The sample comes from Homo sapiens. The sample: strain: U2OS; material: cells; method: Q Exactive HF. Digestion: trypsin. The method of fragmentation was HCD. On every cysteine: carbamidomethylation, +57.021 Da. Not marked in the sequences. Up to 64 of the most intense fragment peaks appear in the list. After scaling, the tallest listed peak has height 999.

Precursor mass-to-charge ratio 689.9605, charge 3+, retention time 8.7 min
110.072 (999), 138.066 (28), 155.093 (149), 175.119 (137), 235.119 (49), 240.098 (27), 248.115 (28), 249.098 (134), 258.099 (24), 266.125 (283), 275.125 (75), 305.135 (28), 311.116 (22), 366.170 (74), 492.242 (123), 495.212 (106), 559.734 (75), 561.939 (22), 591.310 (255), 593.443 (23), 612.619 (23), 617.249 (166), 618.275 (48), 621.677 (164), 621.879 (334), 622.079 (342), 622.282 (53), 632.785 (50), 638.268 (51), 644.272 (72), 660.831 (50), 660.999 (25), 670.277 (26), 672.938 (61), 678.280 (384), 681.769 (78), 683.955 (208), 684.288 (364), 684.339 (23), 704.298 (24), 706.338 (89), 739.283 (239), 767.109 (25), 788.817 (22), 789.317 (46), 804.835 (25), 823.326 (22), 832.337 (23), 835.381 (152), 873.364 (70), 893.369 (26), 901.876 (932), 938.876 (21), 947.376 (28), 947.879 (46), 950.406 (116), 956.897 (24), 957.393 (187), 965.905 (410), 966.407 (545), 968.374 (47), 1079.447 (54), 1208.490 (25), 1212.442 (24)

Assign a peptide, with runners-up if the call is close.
{"HQGHRDEEEDEDVSTER": "99%"}

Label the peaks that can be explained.
110.072,H immonium
175.119,y1
248.115,b2-H2O
249.098,b2-NH3
266.125,b2
305.135,b3-H2O
366.170,b6++
492.242,y4
495.212,b8++
559.734,b9++
591.310,y5
617.249,b10++
644.272,y16+++
681.769,b11++
683.955,prec-H2O+++
684.288,prec-NH3+++
706.338,y6
739.283,b12++
788.817,b13++
804.835,y13++
823.326,b14-H2O++
832.337,b14++
835.381,y7
873.364,y14++
893.369,y15-NH3++
901.876,y15++
947.376,b16++
947.879,b16++ isotope
950.406,y8
956.897,y16-H2O++
957.393,y16-NH3++
965.905,y16++
966.407,y16++ isotope
1079.447,y9
1208.490,y10